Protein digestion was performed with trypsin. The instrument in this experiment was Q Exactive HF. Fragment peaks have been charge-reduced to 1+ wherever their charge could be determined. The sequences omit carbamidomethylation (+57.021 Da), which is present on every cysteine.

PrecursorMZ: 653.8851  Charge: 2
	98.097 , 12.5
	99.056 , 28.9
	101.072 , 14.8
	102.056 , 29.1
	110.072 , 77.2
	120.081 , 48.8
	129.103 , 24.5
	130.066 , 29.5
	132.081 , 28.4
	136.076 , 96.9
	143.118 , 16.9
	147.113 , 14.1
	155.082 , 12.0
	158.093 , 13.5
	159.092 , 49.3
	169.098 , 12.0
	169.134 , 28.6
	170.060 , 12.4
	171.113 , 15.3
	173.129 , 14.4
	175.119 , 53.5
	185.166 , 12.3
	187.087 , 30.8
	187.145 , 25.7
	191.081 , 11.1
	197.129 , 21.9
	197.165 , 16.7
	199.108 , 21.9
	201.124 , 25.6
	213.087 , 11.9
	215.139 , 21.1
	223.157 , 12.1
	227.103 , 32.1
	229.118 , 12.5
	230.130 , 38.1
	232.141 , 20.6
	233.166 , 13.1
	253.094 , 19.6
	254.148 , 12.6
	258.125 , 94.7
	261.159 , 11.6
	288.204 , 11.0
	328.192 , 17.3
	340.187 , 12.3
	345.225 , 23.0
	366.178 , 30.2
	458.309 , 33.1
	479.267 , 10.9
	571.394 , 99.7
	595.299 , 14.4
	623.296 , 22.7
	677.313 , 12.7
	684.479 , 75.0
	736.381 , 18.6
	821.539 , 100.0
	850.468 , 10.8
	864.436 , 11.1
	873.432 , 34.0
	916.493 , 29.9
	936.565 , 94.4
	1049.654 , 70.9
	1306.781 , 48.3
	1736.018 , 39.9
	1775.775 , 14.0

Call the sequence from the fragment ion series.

Precursor record: m/z 653.8851 | charge 2+ | neutral mass 1305.756 Da.

With water plus a proton (19.018) as the starting point, the y ladder from the C-terminus reads:
y1 175.119: +156.101 = R
y2 232.141: +57.022 = G
y3 345.225: +113.084 = L/I
y4 458.309: +113.084 = L/I
y5 571.394: +113.085 = L/I
y6 684.479: +113.085 = L/I
y7 821.539: +137.060 = H
y8 936.565: +115.026 = D
y9 1049.654: +113.089 = L/I
From the end of the y ladder to the whole peptide (MH+): 257.11 = a mass that would fit A + W, or E + Q

The b ions, taken from the N-terminus, build up from a proton (1.007):
b2 258.125: +257.118 = a mass that would fit A + W, or E + K, or E + Q
b? 623.296: +365.171 = a gap of unknown composition
b? 736.381: +113.085 = L/I

The steps fix [257.118 Da]LDHLLLLGR, where a mass stands for residues that they leave open. L stands for leucine or isoleucine, which have the same mass.

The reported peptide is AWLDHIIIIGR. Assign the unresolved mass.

Gap 257.118 -> AW (257.116)
Its calculated mass is 1305.756 Da, and the precursor gives 1305.756.

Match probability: 99%
Marked peaks:
ion	m/z
y1	175.119
y2	232.141
y3	345.225
y4	458.309
y5	571.394
y6	684.479
y7	821.539
y8	936.565
y9	1049.654
b2	258.125
b5	623.296
b6	736.381
y1-NH3	158.093
a2	230.130
a5	595.299
int(IG-CO)	143.118
int(IG)	171.113
int(LD-CO)	201.124
int(LD)	229.118
int(DH)	253.094
int(LDH)	366.178
H immonium	110.072
W immonium	159.092